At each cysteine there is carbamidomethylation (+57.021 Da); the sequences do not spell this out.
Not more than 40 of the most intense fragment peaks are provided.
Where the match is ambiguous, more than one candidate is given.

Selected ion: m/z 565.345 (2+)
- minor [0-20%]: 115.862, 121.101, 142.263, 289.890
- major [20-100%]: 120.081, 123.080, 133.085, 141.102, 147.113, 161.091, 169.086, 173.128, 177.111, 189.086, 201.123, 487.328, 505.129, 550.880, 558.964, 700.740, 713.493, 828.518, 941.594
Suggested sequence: TSLDILQIVK
Assignment confidence: near certain, 99%
Calculated mass: 1128.6754 Da
Share of listed intensity explained: 50%
Cleavages seen: 5 of 9
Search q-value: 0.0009
Precursor neutral mass: 1128.675 Da
Peak assignments:
y1 147.113
y4 487.328
y6 713.493
y7 828.518
y8 941.594
b2 189.086
a2 161.091
int. SL-CO 173.128
int. SL 201.123

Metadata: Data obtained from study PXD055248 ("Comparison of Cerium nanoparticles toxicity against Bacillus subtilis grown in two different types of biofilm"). The specimen is from Bacillus subtilis. Sample details: strain: NCIB3610. Enzyme used for proteolysis: trypsin. Source instrument: Q Exactive.